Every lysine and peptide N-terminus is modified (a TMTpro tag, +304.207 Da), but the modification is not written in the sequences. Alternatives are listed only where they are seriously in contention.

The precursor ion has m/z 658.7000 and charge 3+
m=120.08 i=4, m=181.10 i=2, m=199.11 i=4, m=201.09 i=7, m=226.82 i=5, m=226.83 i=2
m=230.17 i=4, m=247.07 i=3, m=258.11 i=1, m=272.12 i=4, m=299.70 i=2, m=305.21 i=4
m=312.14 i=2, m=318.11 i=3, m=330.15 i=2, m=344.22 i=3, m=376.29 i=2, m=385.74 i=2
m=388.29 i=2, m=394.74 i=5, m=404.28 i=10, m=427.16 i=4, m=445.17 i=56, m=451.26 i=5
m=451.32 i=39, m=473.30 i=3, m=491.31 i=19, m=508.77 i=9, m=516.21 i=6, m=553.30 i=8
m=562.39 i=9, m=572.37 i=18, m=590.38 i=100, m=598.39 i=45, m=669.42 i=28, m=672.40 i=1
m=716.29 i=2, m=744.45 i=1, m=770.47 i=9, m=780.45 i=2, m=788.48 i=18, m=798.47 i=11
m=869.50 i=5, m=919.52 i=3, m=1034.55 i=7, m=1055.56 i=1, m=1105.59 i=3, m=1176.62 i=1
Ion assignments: b3+ = 590.38 | internal PTMD = 445.17 | y2+ = 598.39 | y1+ = 451.32 | y3+ = 669.42 | b2+ = 491.31 | b5+ = 788.48 | b3-H2O+ = 572.37 | y4+ = 798.47 | b1+ = 404.28 | b5-H2O+ = 770.47 | a3+ = 562.39 | b7+ = 1034.55 | internal AE = 201.09 | internal PTMDA = 516.21 | y5+ = 869.50 | internal AAE = 272.12 | immonium F = 120.08 | cleaved tag = 305.21 | internal PT = 199.11 | b2-H2O+ = 473.30 | internal MD = 247.07 | b8+ = 1105.59 | internal MDA = 318.11 | b6+ = 919.52 | y4-H2O+ = 780.45 | internal PT-H2O = 181.10 | a1+ = 376.29 | y2++ = 299.70 | internal PTM-H2O = 312.14 | internal PTM = 330.15 | internal DAA = 258.11 | b9+ = 1176.62 | y7+ = 1055.56
Possible identities:
1. VSVPTMDAAEAFK | 99%
Elemental formula: C76[13C]14H146N16[15N]4O26S
Backbone bonds with an ion: 11 of 12
Neutral mass: 1973.078 Da

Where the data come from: The proteins were cleaved with trypsin. Acquisition instrument: Orbitrap Fusion Lumos.